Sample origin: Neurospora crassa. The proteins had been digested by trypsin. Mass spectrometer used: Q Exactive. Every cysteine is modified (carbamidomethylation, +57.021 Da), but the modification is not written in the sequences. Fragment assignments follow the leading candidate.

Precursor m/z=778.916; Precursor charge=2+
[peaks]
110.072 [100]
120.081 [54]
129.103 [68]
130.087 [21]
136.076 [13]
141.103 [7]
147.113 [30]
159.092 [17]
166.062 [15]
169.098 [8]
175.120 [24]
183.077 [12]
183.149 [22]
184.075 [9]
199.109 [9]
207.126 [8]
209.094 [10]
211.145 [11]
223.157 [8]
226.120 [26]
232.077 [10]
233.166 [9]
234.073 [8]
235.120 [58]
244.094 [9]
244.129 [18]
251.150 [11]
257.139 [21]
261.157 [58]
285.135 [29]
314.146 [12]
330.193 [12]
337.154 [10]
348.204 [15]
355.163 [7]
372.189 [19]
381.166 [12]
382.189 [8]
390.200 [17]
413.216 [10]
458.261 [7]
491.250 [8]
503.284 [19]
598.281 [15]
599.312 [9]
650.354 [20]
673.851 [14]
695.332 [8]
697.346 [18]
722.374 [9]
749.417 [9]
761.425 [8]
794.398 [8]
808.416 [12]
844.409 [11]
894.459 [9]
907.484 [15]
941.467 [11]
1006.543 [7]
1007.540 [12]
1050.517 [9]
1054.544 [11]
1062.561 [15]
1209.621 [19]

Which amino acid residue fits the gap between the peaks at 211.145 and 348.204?
That is a gap of 137.059, so it matches histidine (H) (residue mass 137.059).

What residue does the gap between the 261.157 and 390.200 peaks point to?
Gap: 129.043 | Match: glutamate (E) | Residue mass: 129.043

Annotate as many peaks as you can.
147.113,y1 +K
261.157,y2 +N
390.200,y3 +E
503.284,y4 +L
650.354,y5 +F
749.417,y6 +V
1062.561,y9 +NAQ
1209.621,y10 +F
673.851,y11^2 +H
722.374,y12^2 +P
211.145,b2 +IP
348.204,b3 +H
808.416,b7
907.484,b8 +V
1054.544,b9 +F
129.103,y1-H2O
130.087,y1-NH3
244.129,y2-NH3
372.189,y3-H2O
330.193,b3-H2O
697.346,b12-NH3^2
183.149,a2
207.126,PH-CO internal
235.120,PH internal
244.094,EN internal
257.139,HF-CO internal
285.135,HF internal
314.146,NAQ internal
382.189,PHF internal
413.216,NAQV internal
695.332,PHFNAQ internal
110.072,imm. H
120.081,imm. F

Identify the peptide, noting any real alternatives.
- IPHFNAQVFLENK (prob. 0.99)

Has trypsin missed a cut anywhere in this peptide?
Missed cleavages: none.

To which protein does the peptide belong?
H/ACA ribonucleoprotein complex subunit (NCU16757, V5ILY8), residues 59 to 71.

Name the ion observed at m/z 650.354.
m/z 650.354 corresponds to y5, i.e. the last 5 residues (FLENK), charge 1+.